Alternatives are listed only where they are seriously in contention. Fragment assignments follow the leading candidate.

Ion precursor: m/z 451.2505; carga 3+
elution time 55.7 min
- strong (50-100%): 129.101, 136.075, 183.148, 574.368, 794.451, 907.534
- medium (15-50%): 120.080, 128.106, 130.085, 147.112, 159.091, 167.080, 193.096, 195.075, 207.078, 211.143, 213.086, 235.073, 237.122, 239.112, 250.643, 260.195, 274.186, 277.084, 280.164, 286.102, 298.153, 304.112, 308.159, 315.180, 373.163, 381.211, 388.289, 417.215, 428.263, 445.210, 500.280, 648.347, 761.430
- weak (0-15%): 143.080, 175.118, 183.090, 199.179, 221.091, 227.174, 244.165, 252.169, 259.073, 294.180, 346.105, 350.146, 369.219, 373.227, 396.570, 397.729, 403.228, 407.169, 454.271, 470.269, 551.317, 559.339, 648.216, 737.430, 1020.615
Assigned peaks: 129.101 (y1-H2O); 130.085 (y1-NH3); 136.075 (imm. Y); 147.112 (y1); 159.091 (imm. W); 207.078 (a2); 235.073 (b2); 260.195 (y2); 369.219 (y5²⁺); 373.227 (y9³⁺); 381.211 (b4-CH4SO); 388.289 (y3); 397.729 (y6²⁺); 407.169 (internal-GYW); 417.215 (a4); 428.263 (internal-WKI); 445.210 (b4); 454.271 (y7²⁺); 551.317 (b6-CH4SO); 559.339 (y9²⁺); 574.368 (y4); 737.430 (y5); 794.451 (y6); 907.534 (y7); 1020.615 (y8)
Match: M[Oxidation]SPILGYWKIK 0.99
PTMs: oxidation on M1
Chemical formula: C65H102N14O15S
Backbone bonds with an ion: 9 of 10
Protein match: Glutathione S-transferase class-mu 26 kDa isozyme (P08515)
Location: 1-11
Precursor neutral mass: 1350.730 Da
Order not shown by the fragments: M1-S2

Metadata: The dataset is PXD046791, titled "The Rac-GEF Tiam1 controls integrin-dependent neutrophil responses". This sample is of Mus musculus origin. Conditions of this sample: material: neutrophils; treatment: fMLP; bait GST-Rac1-G15A; extract: GST-Rac1-G15A pull-down, high-pH reversed-phase fractions. The peptides result from digestion with trypsin. The mass spectrometer used was Orbitrap Fusion Lumos, with HCD as the fragmentation method.